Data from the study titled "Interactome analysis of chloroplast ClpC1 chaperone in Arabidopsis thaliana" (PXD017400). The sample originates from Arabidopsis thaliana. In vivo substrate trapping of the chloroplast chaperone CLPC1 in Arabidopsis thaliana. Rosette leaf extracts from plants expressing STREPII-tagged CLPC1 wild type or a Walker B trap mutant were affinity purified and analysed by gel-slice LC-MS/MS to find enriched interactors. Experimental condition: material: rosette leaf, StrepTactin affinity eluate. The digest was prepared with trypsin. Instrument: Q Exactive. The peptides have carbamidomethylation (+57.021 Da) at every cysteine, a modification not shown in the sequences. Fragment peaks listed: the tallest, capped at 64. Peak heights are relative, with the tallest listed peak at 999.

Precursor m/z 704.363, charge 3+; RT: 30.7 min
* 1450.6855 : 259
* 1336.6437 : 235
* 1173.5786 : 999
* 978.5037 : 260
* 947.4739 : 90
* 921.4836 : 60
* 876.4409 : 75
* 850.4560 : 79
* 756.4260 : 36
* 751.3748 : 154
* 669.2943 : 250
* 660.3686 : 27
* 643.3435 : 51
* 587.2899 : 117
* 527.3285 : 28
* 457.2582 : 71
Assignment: IISAYLNYPEASEEDLKR (90%)
PTMs: none
Chemical formula: C94H147N23O32
Theoretical neutral mass: 2110.0582 Da
Bonds covered: 6 of 17
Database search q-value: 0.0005
Order not fixed by the main ion series: I1-L6, P9-E10, S12-E13, E14-R18
Assignments: 660.3686 -> y5 | 876.4409 -> y7 | 947.4739 -> y8 | 1173.5786 -> y10 | 587.2899 -> y10^2 | 1336.6437 -> y11 | 1450.6855 -> y12 | 643.3435 -> y5-NH3 | 921.4836 -> b8-NH3